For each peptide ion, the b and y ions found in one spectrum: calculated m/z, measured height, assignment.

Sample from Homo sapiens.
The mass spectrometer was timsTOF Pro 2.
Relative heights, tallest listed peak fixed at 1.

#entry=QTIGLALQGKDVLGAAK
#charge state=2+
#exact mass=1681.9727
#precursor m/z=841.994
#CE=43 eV
MZ	Relative	label
289.187	0.90	y3
343.198	0.63	b3
346.208	0.94	y4
400.219	0.89	b4
459.293	1.00	y5
513.303	0.62	b5
558.361	0.90	y6
584.340	0.80	b6
673.388	0.91	y7
697.424	0.86	b7
801.483	0.57	y8
825.483	0.10	b8
858.504	0.73	y9
882.504	0.78	b9
986.563	0.61	y10
1099.647	0.56	y11
1125.626	0.49	b11
1170.684	0.50	y12
1224.695	0.68	b12
1283.768	0.58	y13
1340.790	0.65	y14

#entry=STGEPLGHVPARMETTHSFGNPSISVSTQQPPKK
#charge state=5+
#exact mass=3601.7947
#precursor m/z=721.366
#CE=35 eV
MZ	Relative	label
372.261	0.54	y3
375.151	0.53	b4
457.259	0.68	y8++
469.313	0.76	y4
488.248	0.82	b10++
506.793	0.62	y9++
550.309	0.45	y10++
585.288	0.53	b6
597.372	0.75	y5
642.309	0.56	b7
725.430	0.41	y6
755.915	0.48	y14++
857.960	0.55	y16++
901.436	0.41	b17++
913.510	1.00	y8
970.005	0.55	y18++
1012.579	0.85	y9
1099.611	0.55	y10
1212.695	0.47	y11
1299.727	0.26	y12

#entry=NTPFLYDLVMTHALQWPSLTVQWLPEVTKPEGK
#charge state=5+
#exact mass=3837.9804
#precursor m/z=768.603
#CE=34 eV
MZ	Relative	label
430.230	0.40	y4
492.772	1.00	y9++
642.353	0.31	y11++
706.383	0.81	y12++
752.369	0.53	b13++
755.917	0.61	y13++
758.441	0.22	y7
806.441	0.27	y14++
955.025	0.75	y17++
964.477	0.17	b8
984.536	0.76	y9
1058.022	0.52	b18++
1097.620	0.46	y10
1283.699	0.39	y11
1411.758	0.14	y12

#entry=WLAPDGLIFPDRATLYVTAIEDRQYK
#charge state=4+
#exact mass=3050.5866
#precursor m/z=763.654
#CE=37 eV
MZ	Relative	label
300.171	0.39	b2
371.208	0.47	b3
476.248	0.73	y7++
511.767	0.28	y8++
562.291	0.55	y9++
583.287	0.49	b5
594.336	0.33	y4
611.825	0.53	y10++
640.309	0.63	b6
693.357	0.98	y11++
709.363	0.59	y5
833.951	0.60	b15++
838.405	0.55	y6
913.992	0.56	y15++
951.489	0.42	y7
971.505	0.69	y16++
1020.031	0.47	y17++
1022.527	0.30	y8
1093.566	0.77	y18++
1123.574	0.47	y9
1150.108	1.00	y19++
1385.706	0.38	y11

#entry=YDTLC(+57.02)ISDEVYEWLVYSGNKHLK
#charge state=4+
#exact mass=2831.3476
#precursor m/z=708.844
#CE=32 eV
MZ	Relative	label
380.145	0.60	b3
493.229	0.24	b4
523.293	0.73	y9++
579.835	0.42	y10++
639.394	0.46	y5
653.260	0.49	b5
672.875	0.41	y11++
737.396	0.11	y12++
766.344	0.42	b6
783.447	0.42	y7
818.928	0.92	y13++
868.462	0.53	y14++
932.983	1.00	y15++
946.510	0.39	y8
968.403	0.41	b8
990.497	0.73	y16++
1034.013	0.43	y17++
1045.579	0.47	y9
1097.446	0.29	b9
1196.514	0.28	b10
1344.742	0.47	y11

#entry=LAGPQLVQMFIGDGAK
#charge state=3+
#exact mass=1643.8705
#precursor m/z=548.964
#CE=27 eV
MZ	Relative	label
275.171	0.54	y3
339.203	0.55	b4
419.710	0.72	y8++
447.220	0.72	y5
467.261	0.49	b5
483.739	1.00	y9++
560.304	0.90	y6
580.345	0.62	b6
679.414	0.47	b7
707.372	0.56	y7
730.882	0.85	y14++
807.472	0.62	b8
838.413	0.35	y8
938.513	0.42	b9
966.471	0.38	y9
1065.540	0.54	y10

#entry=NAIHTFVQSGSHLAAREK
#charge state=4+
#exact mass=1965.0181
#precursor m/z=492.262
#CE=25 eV
MZ	Relative	label
484.767	0.82	y9++
503.294	0.46	y4
528.267	0.55	b10++
528.283	0.73	y10++
537.278	0.60	b5
574.331	0.30	y5
592.313	1.00	y11++
641.847	0.39	y12++
684.346	0.43	b6
687.415	0.45	y6
715.381	0.56	y13++
765.905	0.44	y14++
783.415	0.26	b7
824.474	0.17	y7
834.434	0.51	y15++
911.473	0.21	b8
968.527	0.36	y9

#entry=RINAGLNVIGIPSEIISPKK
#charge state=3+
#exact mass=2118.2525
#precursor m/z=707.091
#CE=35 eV
MZ	Relative	label
313.193	0.49	b6++
370.214	0.52	b7++
384.235	0.40	b3
419.748	0.52	b8++
459.293	0.26	y4
476.290	0.50	b9++
499.798	1.00	y9++
504.801	0.55	b10++
512.294	0.33	b5
561.343	0.46	b11++
572.377	0.30	y5
584.850	0.12	y11++
625.378	0.25	b6
641.392	0.47	y12++
653.385	0.38	b13++
685.461	0.30	y6
739.421	0.95	b7
838.489	0.62	b8
901.535	0.25	y8
998.588	0.54	y9
1008.595	0.55	b10
1111.672	0.15	y10
1121.679	0.33	b11
1168.694	0.30	y11
1281.778	0.14	y12

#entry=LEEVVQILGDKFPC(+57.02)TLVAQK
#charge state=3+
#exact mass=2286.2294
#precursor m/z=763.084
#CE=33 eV
MZ	Relative	label
243.134	0.72	b2
275.171	0.38	y2
372.177	0.59	b3
458.750	0.95	y8++
471.245	0.66	b4
532.284	0.46	y9++
570.313	0.36	b5
596.331	0.46	y10++
653.845	0.41	y11++
659.409	0.40	y6
682.356	0.82	y12++
686.380	0.10	b12++
698.372	0.50	b6
738.898	0.64	y13++
795.440	1.00	y14++
811.456	0.06	b7
819.439	0.30	y7
859.469	0.43	y15++
909.003	0.61	y16++
916.492	0.61	y8
921.987	0.38	b16++
924.540	0.35	b8
958.537	0.63	y17++
981.562	0.65	b9
1023.059	0.82	y18++
1063.560	0.15	y9
1087.580	0.61	y19++
1096.589	0.56	b10
1224.683	0.30	b11
1363.704	0.59	y12
1371.752	0.32	b12

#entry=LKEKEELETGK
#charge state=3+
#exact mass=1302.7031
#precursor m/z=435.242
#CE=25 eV
MZ	Relative	label
305.182	0.46	y3
379.208	0.81	b6++
434.225	0.47	y4
435.750	0.59	b7++
467.248	0.91	y8++
499.324	0.46	b4
531.769	1.00	y9++
547.309	0.74	y5
595.817	0.73	y10++
676.351	0.46	y6
757.409	0.44	b6
805.394	0.45	y7
870.493	0.32	b7
933.489	0.50	y8
999.536	0.35	b8
1062.531	0.31	y9